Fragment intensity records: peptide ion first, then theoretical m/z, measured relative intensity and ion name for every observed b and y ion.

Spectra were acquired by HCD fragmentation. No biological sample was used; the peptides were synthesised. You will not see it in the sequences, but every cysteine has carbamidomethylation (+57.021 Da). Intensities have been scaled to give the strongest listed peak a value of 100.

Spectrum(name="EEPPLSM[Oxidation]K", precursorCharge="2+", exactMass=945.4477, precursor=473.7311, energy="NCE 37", msms=[(147.1128,15,"y_1+"),(259.0925,18,"b_2+"),(294.1482,10,"y_2+"),(296.1622,47,"y_5++"),(344.6885,78,"y_6++"),(381.1802,37,"y_3+"),(494.2643,18,"y_4+"),(591.3171,100,"y_5+"),(688.3698,54,"y_6+")])

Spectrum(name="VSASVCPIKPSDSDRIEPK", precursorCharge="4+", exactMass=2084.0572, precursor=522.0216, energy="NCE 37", msms=[(147.1128,39,"y_1+"),(187.1077,92,"b_2+"),(244.1656,100,"y_2+"),(258.1448,16,"b_3+"),(321.7003,7,"y_5++"),(345.1768,7,"b_4+"),(379.2138,6,"y_6++"),(422.7298,14,"y_7++"),(547.9470,11,"y_14+++"),(572.2856,21,"y_10++"),(580.9698,8,"y_15+++"),(609.9805,7,"y_16+++"),(636.3331,37,"y_11++"),(642.3933,7,"y_5+"),(741.4016,37,"y_13++"),(821.4169,20,"y_14++"),(844.4523,15,"y_7+"),(870.9511,18,"y_15++"),(1143.5641,49,"y_10+")])

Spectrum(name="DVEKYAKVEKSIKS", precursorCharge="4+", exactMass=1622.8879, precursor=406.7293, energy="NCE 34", msms=[(106.0499,71,"y_1+"),(215.1026,47,"b_2+"),(217.6341,15,"y_4++"),(234.1448,100,"y_2+"),(281.6816,10,"y_5++"),(344.1452,5,"b_3+"),(346.2029,5,"y_6++"),(347.2289,25,"y_3+"),(384.8923,3,"y_10+++"),(395.7371,17,"y_7++"),(427.5906,19,"y_11+++"),(434.2609,53,"y_4+"),(459.7846,35,"y_8++"),(470.6048,17,"y_12+++"),(495.3031,30,"y_9++"),(503.6276,13,"y_13+++"),(506.9557,14,"b_13+++"),(562.3559,27,"y_5+"),(576.8348,66,"y_10++"),(595.8244,4,"b_10++"),(635.3035,9,"b_5+"),(640.8823,23,"y_11++"),(691.3985,33,"y_6+"),(706.3406,4,"b_6+"),(790.4669,29,"y_7+"),(918.5618,6,"y_8+"),(989.5990,6,"y_9+")])

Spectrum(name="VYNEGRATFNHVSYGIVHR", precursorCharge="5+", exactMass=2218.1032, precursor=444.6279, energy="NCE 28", msms=[(156.5926,7,"y_2++"),(175.1190,38,"y_1+"),(206.1268,19,"y_3++"),(262.6688,10,"y_4++"),(263.1390,17,"b_2+"),(312.1779,62,"y_2+"),(411.2463,100,"y_3+"),(416.2272,27,"y_7++"),(571.9692,33,"y_15+++"),(581.3518,33,"y_5+"),(614.9835,34,"y_16+++"),(652.9977,34,"y_17+++"),(744.4152,18,"y_6+"),(831.4471,47,"y_7+"),(930.5156,11,"y_8+")])

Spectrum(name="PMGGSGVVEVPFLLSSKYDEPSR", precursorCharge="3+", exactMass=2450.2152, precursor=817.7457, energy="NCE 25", msms=[(175.1190,5,"y_1+"),(229.1005,55,"b_2+"),(286.1220,15,"b_3+"),(343.1435,10,"b_4+"),(359.2037,21,"y_3+"),(430.1755,15,"b_5+"),(487.1969,6,"b_6+"),(488.2463,33,"y_4+"),(534.7515,7,"y_9++"),(586.2654,34,"b_7+"),(591.2935,9,"y_10++"),(647.8355,7,"y_11++"),(685.3338,22,"b_8+"),(721.3698,6,"y_12++"),(766.3366,16,"y_6+"),(769.8961,52,"y_13++"),(814.3763,15,"b_9+"),(819.4303,21,"y_14++"),(883.9516,42,"y_15++"),(894.4316,9,"y_7+"),(913.4448,23,"b_10+"),(933.4858,69,"y_16++"),(981.4636,7,"y_8+"),(982.4953,23,"b_19++"),(983.0200,32,"y_17++"),(1011.5308,30,"y_18++"),(1055.0468,16,"y_19++"),(1068.4956,20,"y_9+"),(1083.5575,11,"y_20++"),(1112.0682,100,"y_21++"),(1157.5659,7,"b_12+"),(1177.5885,18,"y_22++"),(1181.5797,12,"y_10+"),(1270.6500,5,"b_13+"),(1538.7849,23,"y_13+")])

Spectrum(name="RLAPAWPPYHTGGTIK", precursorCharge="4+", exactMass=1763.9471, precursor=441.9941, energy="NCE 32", msms=[(147.1128,31,"y_1+"),(219.6448,1,"b_4++"),(260.1969,5,"y_2+"),(270.1924,3,"b_2+"),(341.2296,35,"b_3+"),(348.2030,7,"b_6++"),(357.2007,7,"y_7++"),(357.5258,6,"y_10+++"),(438.2823,3,"b_4+"),(438.7323,5,"y_8++"),(475.2875,7,"y_5+"),(487.2587,34,"y_9++"),(509.3195,100,"b_5+"),(526.7874,6,"b_9++"),(535.7851,72,"y_10++"),(576.3351,12,"y_6+"),(664.3433,2,"y_12++"),(695.3987,20,"b_6+"),(713.3940,15,"y_7+"),(753.3860,1,"b_14++"),(876.4574,6,"y_8+"),(973.5101,12,"y_9+")])